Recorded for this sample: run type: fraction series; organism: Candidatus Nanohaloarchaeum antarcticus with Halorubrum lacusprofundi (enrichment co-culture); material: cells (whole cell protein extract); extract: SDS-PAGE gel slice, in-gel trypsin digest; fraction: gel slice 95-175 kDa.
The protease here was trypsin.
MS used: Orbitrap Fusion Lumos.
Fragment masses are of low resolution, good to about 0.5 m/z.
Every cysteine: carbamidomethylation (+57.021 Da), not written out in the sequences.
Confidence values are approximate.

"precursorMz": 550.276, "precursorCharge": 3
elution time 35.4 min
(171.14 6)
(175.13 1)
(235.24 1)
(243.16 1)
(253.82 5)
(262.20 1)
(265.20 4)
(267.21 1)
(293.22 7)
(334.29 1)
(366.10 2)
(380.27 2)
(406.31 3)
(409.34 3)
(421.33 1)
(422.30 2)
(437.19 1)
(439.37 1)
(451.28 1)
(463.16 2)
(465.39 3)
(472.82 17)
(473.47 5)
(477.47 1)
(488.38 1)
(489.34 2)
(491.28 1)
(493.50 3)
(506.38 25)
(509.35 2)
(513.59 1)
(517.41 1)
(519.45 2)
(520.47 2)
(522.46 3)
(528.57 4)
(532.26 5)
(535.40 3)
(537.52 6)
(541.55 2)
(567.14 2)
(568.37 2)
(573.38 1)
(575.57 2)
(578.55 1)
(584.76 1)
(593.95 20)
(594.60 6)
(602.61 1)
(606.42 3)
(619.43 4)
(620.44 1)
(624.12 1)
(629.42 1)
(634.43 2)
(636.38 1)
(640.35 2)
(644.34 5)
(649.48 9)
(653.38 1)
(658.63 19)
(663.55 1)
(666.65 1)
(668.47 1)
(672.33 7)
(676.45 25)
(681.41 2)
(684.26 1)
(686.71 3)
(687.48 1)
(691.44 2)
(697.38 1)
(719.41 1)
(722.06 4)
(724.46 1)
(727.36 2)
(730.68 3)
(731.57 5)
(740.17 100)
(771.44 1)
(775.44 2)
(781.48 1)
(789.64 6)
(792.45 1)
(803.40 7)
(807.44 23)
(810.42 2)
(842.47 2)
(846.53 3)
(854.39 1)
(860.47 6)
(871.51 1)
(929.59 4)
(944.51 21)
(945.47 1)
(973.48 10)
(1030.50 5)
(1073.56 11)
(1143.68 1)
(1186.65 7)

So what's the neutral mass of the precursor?
1647.806 Da; that is (m/z − 1.00728) times 3.

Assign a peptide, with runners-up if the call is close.
AVYELEHMGLPFSR, probability 0.99

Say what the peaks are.
m/z 171.14: b2
m/z 253.82: y4^2
m/z 409.34: y3
m/z 472.82: y8^2
m/z 489.34: y4-17
m/z 506.38: y4
m/z 537.52: y9^2
m/z 593.95: y10^2
m/z 619.43: y5
m/z 620.44: y5 13C
m/z 649.48: y11-18^2
m/z 658.63: y11^2
m/z 676.45: y6
m/z 740.17: y12^2
m/z 789.64: y13^2
m/z 807.44: y7
m/z 842.47: b7
m/z 944.51: y8
m/z 945.47: y8 13C
m/z 973.48: b8
m/z 1030.50: b9
m/z 1073.56: y9
m/z 1186.65: y10

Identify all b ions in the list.
b2, b7, b8 and b9.

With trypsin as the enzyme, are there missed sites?
None.